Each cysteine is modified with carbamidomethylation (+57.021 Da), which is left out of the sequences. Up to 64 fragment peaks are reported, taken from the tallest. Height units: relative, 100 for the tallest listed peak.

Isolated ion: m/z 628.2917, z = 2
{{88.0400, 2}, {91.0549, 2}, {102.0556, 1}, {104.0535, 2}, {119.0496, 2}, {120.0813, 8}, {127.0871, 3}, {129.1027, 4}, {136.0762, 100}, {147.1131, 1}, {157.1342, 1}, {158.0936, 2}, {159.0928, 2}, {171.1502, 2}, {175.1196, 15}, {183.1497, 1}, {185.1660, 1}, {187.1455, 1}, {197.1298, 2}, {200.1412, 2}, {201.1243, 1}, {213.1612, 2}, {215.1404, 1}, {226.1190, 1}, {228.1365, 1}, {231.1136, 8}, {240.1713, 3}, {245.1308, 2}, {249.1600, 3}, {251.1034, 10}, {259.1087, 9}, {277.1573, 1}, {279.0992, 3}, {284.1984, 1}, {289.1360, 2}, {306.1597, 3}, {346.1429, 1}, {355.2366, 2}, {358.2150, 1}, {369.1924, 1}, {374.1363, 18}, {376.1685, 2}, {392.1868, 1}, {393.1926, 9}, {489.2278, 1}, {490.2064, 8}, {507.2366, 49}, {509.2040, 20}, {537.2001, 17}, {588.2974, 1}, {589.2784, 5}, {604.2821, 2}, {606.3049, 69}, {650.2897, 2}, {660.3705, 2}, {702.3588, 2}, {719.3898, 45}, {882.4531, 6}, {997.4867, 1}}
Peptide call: (pyro)-QFDYLVNSMR
Conf.: 99%
PTMs: cyclisation to pyroglutamate on the N-terminus | Chemical formula: C56H82N14O17S | Bond coverage: 8 of 9 | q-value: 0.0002 | From protein: RNA polymerase sigma factor RpoD (rpoD, A0AB37VFH4) | Organism: Enterobacter cloacae | Neutral mass: 1254.569 Da | Order not shown by the fragments: Q1-F2
Matched peaks:
136.0762,Y immonium
606.3049,y(5)+
507.2366,y(4)+
719.3898,y(6)+
509.2040,a(4)+
374.1363,b(3)+
537.2001,b(4)+
175.1196,y(1)+
251.1034,int DY-CO
393.1926,y(3)+
259.1087,b(2)+
120.0813,F immonium
231.1136,a(2)+
490.2064,y(4)-NH3+
882.4531,y(7)+
589.2784,y(5)-NH3+
306.1597,y(2)+
279.0992,int DY
249.1600,int YL-CO
88.0400,D immonium
702.3588,y(6)-NH3+
376.1685,y(3)-NH3+
104.0535,M immonium
289.1360,y(2)-NH3+
158.0936,y(1)-NH3+
650.2897,b(5)+
213.1612,int LV
277.1573,int YL
997.4867,y(8)+
185.1660,int LV-CO
588.2974,y(5)-H2O+
346.1429,a(3)+
489.2278,y(4)-H2O+

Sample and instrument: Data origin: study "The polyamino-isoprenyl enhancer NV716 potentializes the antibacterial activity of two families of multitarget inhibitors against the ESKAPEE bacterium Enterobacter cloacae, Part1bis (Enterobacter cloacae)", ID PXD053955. Sample organism: Enterobacter cloacae. Sample conditions: strain: ATCC 23355; material: cell lysate; extract: streptavidin enrichment of click-labelled proteins. Proteins were digested with trypsin. MS used: Q Exactive Plus. The software merged each recognised isotope cluster into one peak at charge 1.